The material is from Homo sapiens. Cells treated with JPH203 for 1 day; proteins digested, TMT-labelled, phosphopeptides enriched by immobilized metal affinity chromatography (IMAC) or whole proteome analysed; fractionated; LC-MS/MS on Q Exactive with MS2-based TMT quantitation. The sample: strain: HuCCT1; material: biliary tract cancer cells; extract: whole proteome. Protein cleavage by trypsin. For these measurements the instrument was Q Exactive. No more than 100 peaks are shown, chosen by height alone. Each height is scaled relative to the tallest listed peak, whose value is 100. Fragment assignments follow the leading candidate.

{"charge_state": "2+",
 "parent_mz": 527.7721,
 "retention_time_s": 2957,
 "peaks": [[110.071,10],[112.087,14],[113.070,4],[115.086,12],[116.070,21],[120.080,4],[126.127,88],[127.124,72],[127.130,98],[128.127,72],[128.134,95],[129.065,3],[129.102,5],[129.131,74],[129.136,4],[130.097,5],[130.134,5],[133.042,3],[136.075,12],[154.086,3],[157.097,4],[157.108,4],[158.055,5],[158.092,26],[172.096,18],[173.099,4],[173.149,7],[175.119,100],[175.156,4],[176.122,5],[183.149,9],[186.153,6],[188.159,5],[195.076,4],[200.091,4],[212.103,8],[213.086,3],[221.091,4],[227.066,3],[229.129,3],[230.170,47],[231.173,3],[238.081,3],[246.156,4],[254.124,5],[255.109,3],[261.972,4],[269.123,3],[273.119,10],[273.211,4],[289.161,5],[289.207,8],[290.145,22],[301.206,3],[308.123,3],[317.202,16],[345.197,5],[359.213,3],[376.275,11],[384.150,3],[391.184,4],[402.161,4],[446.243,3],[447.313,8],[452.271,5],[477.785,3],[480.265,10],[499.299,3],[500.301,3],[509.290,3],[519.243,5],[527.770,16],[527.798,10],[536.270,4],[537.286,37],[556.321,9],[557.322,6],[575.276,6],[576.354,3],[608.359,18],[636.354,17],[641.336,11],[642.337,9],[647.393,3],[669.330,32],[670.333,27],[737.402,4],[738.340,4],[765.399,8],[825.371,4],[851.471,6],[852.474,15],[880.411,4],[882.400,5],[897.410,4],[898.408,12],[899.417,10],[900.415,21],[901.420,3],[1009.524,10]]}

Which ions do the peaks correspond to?
ion	m/z
y_1 +R	175.119
y_2 +N[Deamidated]	290.145
y_5 +GVE	575.276
y_6 +Y	738.340
b_1 +[TMT6plex]-S	317.202
b_2 +Y	480.265
b_3 +G	537.286
b_4 +V	636.354
b_5 +E	765.399
y_1-H2O	157.108
y_1-NH3	158.092
y_2-NH3	273.119
y_3-NH3	402.161
a_1	289.207
a_2	452.271
a_3	509.290
a_4	608.359
a_5	737.402
p^2+	527.770
imm. R-NH3	112.087
imm. Y	136.075
whole tag	230.170
reporter ion	126.127
reporter ion	127.124
reporter ion	127.130
reporter ion	128.127
reporter ion	128.134
reporter ion	129.131
reporter ion	129.136
reporter ion	130.134
y_1 iso1	176.122
whole tag iso1	231.173

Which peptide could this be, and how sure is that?
1) [TMT6plex]-SYGVEN[Deamidated]R (near certain, 99%)

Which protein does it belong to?
Retinoic acid-induced protein 3 (GPRC5A, Q8NFJ5), residues 292 to 298.

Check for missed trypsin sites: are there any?
Missed sites: 0.